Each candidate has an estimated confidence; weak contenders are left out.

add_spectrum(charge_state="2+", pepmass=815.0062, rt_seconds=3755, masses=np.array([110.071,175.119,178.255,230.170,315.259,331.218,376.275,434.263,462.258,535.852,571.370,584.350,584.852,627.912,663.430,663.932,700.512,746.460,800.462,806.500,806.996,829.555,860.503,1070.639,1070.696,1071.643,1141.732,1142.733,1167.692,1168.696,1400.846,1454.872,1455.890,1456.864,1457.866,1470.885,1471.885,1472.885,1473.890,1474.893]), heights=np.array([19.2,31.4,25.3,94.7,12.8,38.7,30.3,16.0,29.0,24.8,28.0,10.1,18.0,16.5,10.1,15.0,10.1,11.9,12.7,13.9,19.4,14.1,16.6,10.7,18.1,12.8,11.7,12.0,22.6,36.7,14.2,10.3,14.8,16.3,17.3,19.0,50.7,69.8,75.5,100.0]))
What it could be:
#1 (tmt)-LK(tmt)ELQAIAER (0.99)
Molecular formula: C67[13C]8H131N17[15N]2O20 | Calculated monoisotopic mass: 1628.0027 Da | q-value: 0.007
Fragment assignments:
175.12 → y1
230.17 → intact tag
315.26 → a1
535.85 → b5 2+
571.37 → b6 2+
627.91 → b7 2+
663.43 → b8 2+
663.93 → b8 2+ iso1
700.51 → b2
800.46 → y7
806.50 → prec-NH3 2+
807.00 → prec-NH3 2+ iso1
829.56 → b3
1070.70 → b5
1141.73 → b6
1142.73 → b6 iso1

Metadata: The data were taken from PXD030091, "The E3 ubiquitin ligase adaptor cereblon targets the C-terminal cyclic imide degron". Organisms in this study: Homo sapiens and Bos taurus. Recorded for this sample: strain: MM.1S; material: cultured cells; extract: tryptic peptides, high-pH reversed-phase fraction; fraction: 14. Protein cleavage by trypsin. Note that the data were acquired on Orbitrap Fusion Lumos with HCD fragmentation.